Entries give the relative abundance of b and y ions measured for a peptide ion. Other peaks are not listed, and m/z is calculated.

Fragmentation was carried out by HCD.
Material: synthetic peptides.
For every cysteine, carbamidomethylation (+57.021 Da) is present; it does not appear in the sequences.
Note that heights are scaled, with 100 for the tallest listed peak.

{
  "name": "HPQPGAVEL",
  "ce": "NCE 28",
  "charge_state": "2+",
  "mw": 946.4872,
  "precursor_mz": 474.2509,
  "ms2": [[132.1019,69.8,"y1"],[235.1190,10.3,"b2"],[259.1295,7.4,"b5++"],[261.1445,12.7,"y2"],[294.6481,13.5,"b6++"],[344.1823,3.0,"b7++"],[360.2129,2.6,"y3"],[363.1775,17.2,"b3"],[517.2518,9.6,"b5"],[585.3243,2.5,"y6"],[588.2889,76.7,"b6"],[687.3573,100.0,"b7"],[816.3999,69.2,"b8"]]
}

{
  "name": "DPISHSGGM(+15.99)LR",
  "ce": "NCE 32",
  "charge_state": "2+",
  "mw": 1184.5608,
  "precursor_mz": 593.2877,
  "ms2": [[175.1190,5.4,"y1"],[213.0870,27.0,"b2"],[326.1711,14.0,"b3"],[387.1898,21.1,"y7++"],[413.2031,11.6,"b4"],[430.7058,42.5,"y8++"],[435.2384,3.4,"y3"],[487.2478,7.9,"y9++"],[492.2599,2.5,"y4"],[535.7742,100.0,"y10++"],[549.2814,19.0,"y5"],[550.2620,7.4,"b5"],[636.3134,47.6,"y6"],[637.2940,9.1,"b6"],[773.3723,29.1,"y7"],[860.4043,57.5,"y8"],[973.4884,8.5,"y9"]]
}

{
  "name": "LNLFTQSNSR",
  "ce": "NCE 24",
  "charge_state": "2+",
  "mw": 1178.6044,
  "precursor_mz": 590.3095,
  "ms2": [[175.1190,7.7,"y1"],[228.1343,97.0,"b2"],[262.1510,2.7,"y2"],[341.2183,41.9,"b3"],[346.6697,3.3,"y6++"],[376.1939,5.5,"y3"],[463.2259,23.3,"y4"],[476.7460,11.9,"y8++"],[488.2867,7.5,"b4"],[533.7675,7.3,"y9++"],[589.3344,3.7,"b5"],[591.2845,26.0,"y5"],[692.3322,100.0,"y6"],[839.4006,88.9,"y7"],[952.4847,52.5,"y8"],[1066.5276,6.3,"y9"]]
}

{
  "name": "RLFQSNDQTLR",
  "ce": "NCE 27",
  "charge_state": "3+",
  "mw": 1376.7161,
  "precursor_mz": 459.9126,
  "ms2": [[175.1190,32.1,"y1"],[270.1924,33.8,"b2"],[273.1634,11.9,"b4++"],[288.2030,29.6,"y2"],[316.6718,4.6,"y5++"],[316.6794,4.6,"b5++"],[373.6932,2.5,"y6++"],[373.7008,2.5,"b6++"],[389.2507,75.0,"y3"],[417.2609,80.8,"b3"],[431.2143,22.9,"b7++"],[517.3093,70.1,"y4"],[545.3195,78.1,"b4"],[611.3148,2.4,"y10++"],[632.3362,100.0,"y5"],[632.3515,100.0,"b5"],[746.3792,37.3,"y6"],[746.3944,37.3,"b6"],[833.4112,21.3,"y7"],[861.4213,12.9,"b7"]]
}

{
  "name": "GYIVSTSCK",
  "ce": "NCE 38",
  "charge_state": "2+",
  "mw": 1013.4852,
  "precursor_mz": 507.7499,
  "ms2": [[147.1128,100.0,"y1"],[221.0921,54.9,"b2"],[307.1435,54.2,"y2"],[334.1761,23.5,"b3"],[394.1755,42.2,"y3"],[495.2232,27.5,"y4"],[582.2552,67.3,"y5"],[681.3236,73.2,"y6"],[794.4077,22.8,"y7"]]
}

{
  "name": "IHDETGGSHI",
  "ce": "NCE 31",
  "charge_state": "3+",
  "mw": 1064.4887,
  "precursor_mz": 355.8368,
  "ms2": [[132.1019,4.2,"y1"],[183.5922,2.7,"b3++"],[207.1108,12.7,"y4++"],[235.6215,4.5,"y5++"],[248.1135,2.4,"b4++"],[251.1503,100.0,"b2"],[269.1608,89.7,"y2"],[356.1928,44.7,"y3"],[366.1772,90.0,"b3"],[413.2143,46.2,"y4"],[467.7043,2.0,"b9++"],[470.2358,87.4,"y5"],[495.2198,32.3,"b4"],[571.2834,2.7,"y6"],[797.3424,1.9,"b8"]]
}

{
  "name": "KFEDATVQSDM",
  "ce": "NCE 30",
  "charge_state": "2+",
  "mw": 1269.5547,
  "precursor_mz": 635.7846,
  "ms2": [[150.0583,100.0,"y1"],[265.0853,55.9,"y2"],[346.6661,4.5,"b6++"],[352.1173,26.5,"y3"],[405.2133,14.4,"b3"],[460.2296,5.1,"b8++"],[480.1759,16.5,"y4"],[503.7456,7.7,"b9++"],[520.2402,16.1,"b4"],[591.2773,27.7,"b5"],[692.3250,54.8,"b6"],[791.3934,89.2,"b7"],[919.4520,45.8,"b8"],[1006.4840,21.2,"b9"],[1121.5110,37.7,"b10"]]
}

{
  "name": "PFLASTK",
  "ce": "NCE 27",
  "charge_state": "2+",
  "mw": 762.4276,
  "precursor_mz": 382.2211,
  "ms2": [[147.1128,51.8,"y1"],[245.1284,36.7,"b2"],[335.1925,27.1,"y3"],[406.2296,28.8,"y4"],[519.3137,75.8,"y5"],[666.3821,100.0,"y6"]]
}